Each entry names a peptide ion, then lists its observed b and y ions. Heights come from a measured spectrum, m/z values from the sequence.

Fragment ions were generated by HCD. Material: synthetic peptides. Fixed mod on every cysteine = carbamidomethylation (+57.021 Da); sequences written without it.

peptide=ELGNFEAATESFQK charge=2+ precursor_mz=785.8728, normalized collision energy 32
[147.1128, 13] "y1"
[243.1339, 24] "b2"
[275.1714, 25] "y2"
[300.1554, 6] "b3"
[414.1983, 11] "b4"
[422.2398, 30] "y3"
[509.2718, 64] "y4"
[561.2667, 10] "b5"
[579.2773, 2] "y10++"
[636.2988, 1] "y11++"
[638.3144, 28] "y5"
[690.3093, 3] "b6"
[721.3515, 4] "y13++"
[739.3621, 59] "y6"
[761.3464, 1] "b7"
[810.3992, 68] "y7"
[881.4363, 100] "y8"
[933.4312, 1] "b9"
[1010.4789, 67] "y9"
[1157.5474, 32] "y10"
[1271.5902, 7] "y11"
[1328.6117, 27] "y12"

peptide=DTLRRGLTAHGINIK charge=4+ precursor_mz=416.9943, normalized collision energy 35
[147.1128, 42] "y1"
[217.0819, 4] "b2"
[244.1656, 2] "y4++"
[260.1969, 15] "y2"
[321.6877, 3] "b5++"
[341.2057, 14] "y6++"
[350.1985, 2] "b6++"
[374.2398, 21] "y3"
[374.5440, 45] "b10+++"
[376.7243, 2] "y7++"
[393.5511, 51] "b11+++"
[406.7405, 3] "b7++"
[427.2481, 3] "y8++"
[431.2458, 13] "b12+++"
[457.2643, 41] "b8++"
[469.2601, 47] "b13+++"
[486.2671, 2] "b4"
[487.3239, 7] "y4"
[492.7829, 100] "b9++"
[512.3009, 3] "y10++"
[544.3453, 46] "y5"
[561.3123, 21] "b10++"
[589.8231, 86] "b11++"
[646.3651, 25] "b12++"
[681.4042, 7] "y6"
[703.3866, 39] "b13++"
[752.4413, 1] "y7"
[913.5214, 1] "b8"

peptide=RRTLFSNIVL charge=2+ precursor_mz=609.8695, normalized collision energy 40
[132.1019, 5] "y1"
[231.1703, 6] "y2"
[337.7085, 3] "b5++"
[381.2245, 5] "b6++"
[438.2459, 100] "b7++"
[494.7880, 21] "b8++"
[544.3222, 11] "b9++"
[761.4417, 3] "b6"
[875.4846, 23] "b7"
[988.5687, 5] "b8"

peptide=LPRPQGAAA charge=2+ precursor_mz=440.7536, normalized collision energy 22
[161.0921, 44] "y2"
[211.1441, 4] "b2"
[232.1292, 2] "y3"
[289.1506, 3] "y4"
[325.1927, 4] "b6++"
[360.7112, 59] "b7++"
[367.2452, 7] "b3"
[384.2116, 27] "y8++"
[396.2298, 100] "b8++"
[514.2620, 7] "y6"
[592.3566, 9] "b5"
[649.3780, 11] "b6"
[670.3631, 8] "y7"
[720.4152, 85] "b7"
[767.4158, 16] "y8"
[791.4523, 24] "b8"

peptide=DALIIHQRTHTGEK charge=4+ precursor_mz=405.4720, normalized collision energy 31
[147.1128, 20] "y1"
[187.0713, 26] "b2"
[276.1554, 3] "y2"
[300.1554, 5] "b3"
[333.1768, 11] "y3"
[365.1881, 35] "y9+++"
[402.8828, 35] "y10+++"
[414.7198, 2] "y7++"
[434.2245, 12] "y4"
[440.5775, 33] "y11+++"
[478.2722, 15] "y12+++"
[478.7491, 29] "y8++"
[501.9512, 1] "y13+++"
[547.2785, 100] "y9++"
[571.2834, 4] "y5"
[603.8206, 93] "y10++"
[643.8518, 3] "b11++"
[660.3625, 30] "y11++"
[672.3311, 2] "y6"
[828.4323, 4] "y7"
[956.4908, 7] "y8"
[1093.5497, 1] "y9"

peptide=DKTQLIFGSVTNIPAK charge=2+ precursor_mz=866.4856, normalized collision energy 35
[147.1128, 20] "y1"
[218.1499, 13] "y2"
[244.1292, 19] "b2"
[315.2027, 100] "y3"
[345.1768, 13] "b3"
[428.2867, 10] "y4"
[473.2354, 9] "b4"
[542.3297, 5] "y5"
[545.3006, 1] "b10++"
[586.3195, 11] "b5"
[643.3774, 8] "y6"
[699.4036, 8] "b6"
[742.4457, 3] "y7"
[829.4778, 5] "y8"
[846.4720, 4] "b7"
[886.4993, 14] "y9"
[903.4935, 1] "b8"
[990.5255, 2] "b9"
[1033.5676, 17] "y10"
[1089.5939, 1] "b10"
[1146.6517, 9] "y11"
[1259.7358, 3] "y12"
[1304.6844, 2] "b12"
[1387.7944, 1] "y13"

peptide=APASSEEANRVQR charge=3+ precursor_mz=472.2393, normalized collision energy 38
[169.0972, 22] "b2"
[175.1190, 23] "y1"
[240.1343, 5] "b3"
[303.1775, 4] "y2"
[372.2172, 9] "y6++"
[402.2459, 6] "y3"
[436.7385, 5] "y7++"
[501.2598, 4] "y8++"
[544.7758, 18] "y9++"
[588.2918, 55] "y10++"
[623.8104, 100] "y11++"
[672.3367, 12] "y12++"